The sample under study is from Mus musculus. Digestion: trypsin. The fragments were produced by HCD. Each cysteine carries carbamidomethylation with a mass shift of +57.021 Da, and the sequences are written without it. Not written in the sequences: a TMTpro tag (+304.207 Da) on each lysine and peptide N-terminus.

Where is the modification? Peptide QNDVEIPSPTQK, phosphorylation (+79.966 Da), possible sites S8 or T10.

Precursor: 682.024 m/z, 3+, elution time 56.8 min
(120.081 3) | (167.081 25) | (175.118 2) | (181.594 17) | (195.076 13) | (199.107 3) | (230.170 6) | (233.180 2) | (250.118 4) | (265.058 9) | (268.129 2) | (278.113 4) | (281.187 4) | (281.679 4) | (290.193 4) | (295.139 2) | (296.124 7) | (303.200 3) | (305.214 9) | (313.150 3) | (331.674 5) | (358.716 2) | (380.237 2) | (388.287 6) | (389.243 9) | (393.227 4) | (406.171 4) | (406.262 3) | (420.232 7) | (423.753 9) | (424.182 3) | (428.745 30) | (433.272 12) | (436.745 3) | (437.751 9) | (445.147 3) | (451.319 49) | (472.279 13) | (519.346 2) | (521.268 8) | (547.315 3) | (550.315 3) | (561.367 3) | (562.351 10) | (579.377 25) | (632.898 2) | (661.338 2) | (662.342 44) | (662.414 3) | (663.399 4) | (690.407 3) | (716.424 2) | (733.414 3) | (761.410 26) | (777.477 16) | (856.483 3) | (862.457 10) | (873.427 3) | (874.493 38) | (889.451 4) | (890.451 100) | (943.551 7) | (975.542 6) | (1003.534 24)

Putting the modification on S8 matches y4^2+ at 389.243 and y4 at 777.477; putting it on T10 does not. The modification resides on S8; written in full, QNDVEIPS[Phospho]PTQK.

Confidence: high
Assigned peaks: 199.107 internal-PT, 265.058 internal-PS[Phospho], 281.679 y2-NH3^2+, 290.193 y2^2+, 305.214 intact tag, 380.237 y4-H2O^2+, 389.243 y4^2+, 423.753 y5-H3PO4^2+, 433.272 b1, 451.319 y1, 472.279 y6-H3PO4^2+, 521.268 y6^2+, 547.315 b2, 561.367 y2-H2O, 562.351 y2-NH3, 579.377 y2, 662.342 b3, 662.414 y3-H2O, 663.399 y3-NH3, 733.414 a4, 761.410 b4, 777.477 y4, 862.457 a5, 873.427 b5-NH3, 890.451 b5, 943.551 y6-H3PO4, 975.542 a6, 1003.534 b6